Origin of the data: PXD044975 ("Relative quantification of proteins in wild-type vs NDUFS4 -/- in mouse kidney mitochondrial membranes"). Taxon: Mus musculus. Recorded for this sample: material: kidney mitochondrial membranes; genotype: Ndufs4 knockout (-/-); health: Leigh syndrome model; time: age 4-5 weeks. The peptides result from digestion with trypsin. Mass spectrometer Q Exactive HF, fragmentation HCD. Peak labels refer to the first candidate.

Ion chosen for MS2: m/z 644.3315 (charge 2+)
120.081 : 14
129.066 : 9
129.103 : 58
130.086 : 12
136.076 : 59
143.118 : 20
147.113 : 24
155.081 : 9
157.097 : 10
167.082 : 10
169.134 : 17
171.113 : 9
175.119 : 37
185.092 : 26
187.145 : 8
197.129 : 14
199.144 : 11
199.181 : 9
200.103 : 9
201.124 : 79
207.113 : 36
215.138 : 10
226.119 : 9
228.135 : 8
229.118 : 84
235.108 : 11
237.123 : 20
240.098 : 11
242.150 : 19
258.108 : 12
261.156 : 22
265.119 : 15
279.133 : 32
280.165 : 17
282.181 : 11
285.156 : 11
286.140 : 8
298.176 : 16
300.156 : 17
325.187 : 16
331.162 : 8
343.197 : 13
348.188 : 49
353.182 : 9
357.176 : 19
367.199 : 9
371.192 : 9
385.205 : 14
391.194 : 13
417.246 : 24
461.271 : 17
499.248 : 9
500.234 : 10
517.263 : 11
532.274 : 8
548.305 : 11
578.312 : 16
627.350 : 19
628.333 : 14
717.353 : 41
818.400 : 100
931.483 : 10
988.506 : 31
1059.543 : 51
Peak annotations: {"y1 +R": 175.119, "y3 +LE": 417.246, "y4 +D": 532.274, "y6 +GQ": 717.353, "y7 +T": 818.400, "y8 +I": 931.483, "y9 +G": 988.506, "y10 +A": 1059.543, "b2 +VE": 229.118, "b3 +A": 300.156, "b4 +G": 357.176, "b7 +ITG": 628.333, "a2": 201.124, "internal-EAG-H2O": 240.098, "internal-AGI": 242.150, "internal-EAG": 258.108, "internal-AGIT": 343.197, "internal-EAGI": 371.192}
Call: VEAGITGQDLER - 0.99
Chemical formula: C53H90N16O21
Calculated monoisotopic mass: 1286.6466 Da
Error: +1.4 ppm
Bonds covered: 9 of 11
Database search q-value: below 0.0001
From protein: Alkyldihydroxyacetonephosphate synthase, peroxisomal (Agps, Q8C0I1)
Protein positions: 265-276
Neutral mass: 1286.648 Da
Order taken from the database: V1-E2, L10-E11